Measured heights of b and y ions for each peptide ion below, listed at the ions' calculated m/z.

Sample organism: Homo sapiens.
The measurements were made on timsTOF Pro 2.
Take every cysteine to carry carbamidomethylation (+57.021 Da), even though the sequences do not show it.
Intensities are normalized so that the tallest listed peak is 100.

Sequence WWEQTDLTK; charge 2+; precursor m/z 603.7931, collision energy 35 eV
248.160|25 <y_2>
361.245|33 <y_3>
476.271|100 <y_4>
502.208|65 <b_3>
577.319|38 <y_5>
705.378|94 <y_6>
834.420|58 <y_7>
1020.500|31 <y_8>
1060.473|56 <b_8>

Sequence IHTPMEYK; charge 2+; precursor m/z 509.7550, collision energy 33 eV
251.150|60 <b_2>
310.176|56 <y_2>
352.198|70 <b_3>
439.219|100 <y_3>
570.259|45 <y_4>
667.312|39 <y_5>
709.334|32 <b_6>
768.360|30 <y_6>

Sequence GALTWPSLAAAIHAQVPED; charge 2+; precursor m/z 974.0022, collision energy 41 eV
360.140|58 <y_3>
459.209|100 <y_4>
529.277|60 <b_5>
626.330|36 <b_6>
795.363|34 <y_7>
897.483|56 <b_9>
979.484|44 <y_9>
1050.521|49 <y_10>
1121.559|36 <y_11>
1418.727|46 <y_14>
1587.864|9 <b_16>

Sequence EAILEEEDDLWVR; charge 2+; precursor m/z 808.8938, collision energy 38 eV
274.187|89 <y_2>
314.171|100 <b_3>
427.255|83 <b_4>
460.267|82 <y_3>
556.298|93 <b_5>
573.351|88 <y_4>
688.378|66 <y_5>
803.405|83 <y_6>
929.410|34 <b_8>
932.447|85 <y_7>
1044.437|13 <b_9>
1061.490|91 <y_8>
1157.521|43 <b_10>
1190.532|48 <y_9>
1303.616|48 <y_10>

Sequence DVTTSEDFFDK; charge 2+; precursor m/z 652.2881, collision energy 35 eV
409.208|100 <y_3>
556.277|33 <y_4>
671.304|31 <y_5>
800.346|40 <y_6>
887.378|78 <y_7>
895.368|50 <b_8>
988.426|73 <y_8>
1089.474|56 <y_9>

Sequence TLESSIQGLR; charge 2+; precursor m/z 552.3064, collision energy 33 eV
215.139|13 <b_2>
288.203|22 <y_2>
344.182|12 <b_3>
345.224|19 <y_3>
431.214|20 <b_4>
473.283|20 <y_4>
586.367|26 <y_5>
631.330|9 <b_6>
673.399|49 <y_6>
760.431|100 <y_7>
889.474|96 <y_8>
1002.558|10 <y_9>

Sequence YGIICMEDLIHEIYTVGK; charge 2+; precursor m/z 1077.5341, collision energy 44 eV
204.134|80 <y_2>
221.092|75 <b_2>
303.203|67 <y_3>
334.176|100 <b_3>
404.250|36 <y_4>
447.260|44 <b_4>
567.314|47 <y_5>
607.291|55 <b_5>
680.398|73 <y_6>
738.331|21 <b_6>
809.440|59 <y_7>
867.374|31 <b_7>
946.499|38 <y_8>
982.401|36 <b_8>
1059.583|28 <y_9>
1095.485|48 <b_9>
1172.667|35 <y_10>
1208.569|51 <b_10>
1287.694|54 <y_11>
1345.628|20 <b_11>
1416.737|32 <y_12>
1547.777|21 <y_13>
1587.755|45 <b_13>

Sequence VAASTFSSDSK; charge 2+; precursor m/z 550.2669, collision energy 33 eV
234.145|47 <y_2>
242.150|64 <b_3>
349.172|100 <y_3>
436.204|34 <y_4>
523.236|58 <y_5>
670.304|66 <y_6>
771.352|49 <y_7>
858.384|71 <y_8>
929.421|38 <y_9>
1000.458|7 <y_10>

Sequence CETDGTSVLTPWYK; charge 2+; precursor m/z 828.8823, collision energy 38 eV
290.081|75 <b_2>
310.176|68 <y_2>
391.128|64 <b_3>
496.255|61 <y_3>
506.155|48 <b_4>
563.177|65 <b_5>
593.308|100 <y_4>
664.224|83 <b_6>
694.356|81 <y_5>
751.256|29 <b_7>
807.440|32 <y_6>
850.325|50 <b_8>
906.508|38 <y_7>
963.409|38 <b_9>
993.540|51 <y_8>
1094.588|51 <y_9>
1151.609|58 <y_10>
1266.636|38 <y_11>
1367.684|59 <y_12>

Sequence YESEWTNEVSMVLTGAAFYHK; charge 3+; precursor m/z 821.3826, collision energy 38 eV
293.113|78 <b_2>
665.341|16 <y_5>
736.378|53 <y_6>
793.399|42 <y_7>
894.447|59 <y_8>
1007.531|100 <y_9>
1085.517|70 <y_19++>
1237.640|54 <y_11>

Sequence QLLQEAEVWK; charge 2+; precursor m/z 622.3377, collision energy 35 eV
333.192|100 <y_2>
355.234|59 <b_3>
432.261|56 <y_3>
632.340|49 <y_5>
761.383|100 <y_6>
889.441|65 <y_7>
911.483|74 <b_8>
1002.525|32 <y_8>